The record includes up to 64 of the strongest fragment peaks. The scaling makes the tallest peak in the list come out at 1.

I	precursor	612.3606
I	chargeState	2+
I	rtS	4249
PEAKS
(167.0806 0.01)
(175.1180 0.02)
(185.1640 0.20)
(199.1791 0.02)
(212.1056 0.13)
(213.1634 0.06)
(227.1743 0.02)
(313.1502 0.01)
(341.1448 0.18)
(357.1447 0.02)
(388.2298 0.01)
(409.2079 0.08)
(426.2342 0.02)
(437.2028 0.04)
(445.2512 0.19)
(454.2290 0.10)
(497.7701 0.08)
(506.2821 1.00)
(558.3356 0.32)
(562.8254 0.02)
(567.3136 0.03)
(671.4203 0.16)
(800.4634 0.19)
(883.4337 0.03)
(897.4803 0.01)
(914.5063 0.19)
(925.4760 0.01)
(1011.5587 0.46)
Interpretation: VIPNEIIGNVR [99%]
Precursor mass error: +2.7 ppm | Explained intensity: 89% | Bond coverage: 9 of 10 | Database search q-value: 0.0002 | Order not shown by the fragments: N9-V10
Peak annotations: y1 +R = 175.12, y3 +NV = 388.23, y4 +G = 445.25, y5 +I = 558.34, y6 +I = 671.42, y7 +E = 800.46, y8 +N = 914.51, y9 +P = 1011.56, y9++ = 506.28, y10++ +I = 562.83, y8-NH3 = 897.48, y9-NH3++ = 497.77, a2 = 185.16, int. II-CO = 199.18, int. II = 227.17, int. PNE = 341.14, int. IPNE = 454.23, int. PNEII = 567.31

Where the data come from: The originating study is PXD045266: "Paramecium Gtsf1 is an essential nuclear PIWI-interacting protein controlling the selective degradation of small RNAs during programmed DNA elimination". Origin (species): Paramecium triaurelia. Sample details: strain: 51; material: whole cells; time: about 1.5 h before onset of autogamy; extract: anti-FLAG immunoprecipitation. Digest: trypsin. MS instrument: LTQ Orbitrap Elite.